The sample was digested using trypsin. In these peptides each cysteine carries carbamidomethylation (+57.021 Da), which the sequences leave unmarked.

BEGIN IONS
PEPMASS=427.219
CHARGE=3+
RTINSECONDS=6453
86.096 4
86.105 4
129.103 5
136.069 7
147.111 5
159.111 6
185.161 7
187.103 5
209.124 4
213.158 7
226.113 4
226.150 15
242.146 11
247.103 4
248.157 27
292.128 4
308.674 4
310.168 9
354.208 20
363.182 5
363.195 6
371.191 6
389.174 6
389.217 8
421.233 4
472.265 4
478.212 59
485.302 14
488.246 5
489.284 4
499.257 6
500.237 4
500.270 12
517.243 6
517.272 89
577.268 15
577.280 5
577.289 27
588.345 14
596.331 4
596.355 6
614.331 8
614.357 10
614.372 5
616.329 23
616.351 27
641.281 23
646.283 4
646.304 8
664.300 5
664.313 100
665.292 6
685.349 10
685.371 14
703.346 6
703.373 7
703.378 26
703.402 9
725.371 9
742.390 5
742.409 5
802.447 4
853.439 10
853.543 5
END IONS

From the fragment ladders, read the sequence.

The precursor, m/z 427.219 with charge state 3+, has neutral mass 1278.635 Da.

Reading from the C-terminal end, the y series starts at water plus a proton (19.018):
y1 147.111: +128.093 = K
y2 248.157: +101.046 = T
y3 363.182: +115.025 = D
y4 478.212: +115.030 = D
y5 577.280: +99.068 = V
y6 664.313: +87.033 = S
Going from the last y ion to the whole peptide (MH+): 615.33 = a gap, left open

The b series is read from the N-terminus and starts from a proton (1.007):
b2 226.150: +225.143 = possibly K + P (order not shown)
b3 354.208: +128.058 = Q
b4 517.272: +163.064 = Y
b5 616.351: +99.079 = V
b6 703.378: +87.027 = S
b7 802.447: +99.069 = V

Result: (225.143 Da)QYVSVDDTK, incomplete where a mass is shown.

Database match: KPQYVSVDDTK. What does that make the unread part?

KP accounts for the 225.143 gap (calc. 225.148).
Its calculated mass is 1278.646 Da, and the precursor gives 1278.635.

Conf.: 99%
Fragment matches: y6 = 664.313; b4 = 517.272; y4 = 478.212; b5 = 616.351; y2 = 248.157; b6 = 703.378; b3 = 354.208; b2 = 226.150; b6-H2O = 685.371; a5 = 588.345; y6-H2O = 646.304; b4-H2O = 499.257; y3 = 363.182; internal-PQYV = 488.246; y5 = 577.280; y1 = 147.111; b4-NH3 = 500.237; b5 2+ = 308.674; b7 = 802.447; internal-QY = 292.128; b2-NH3 = 209.124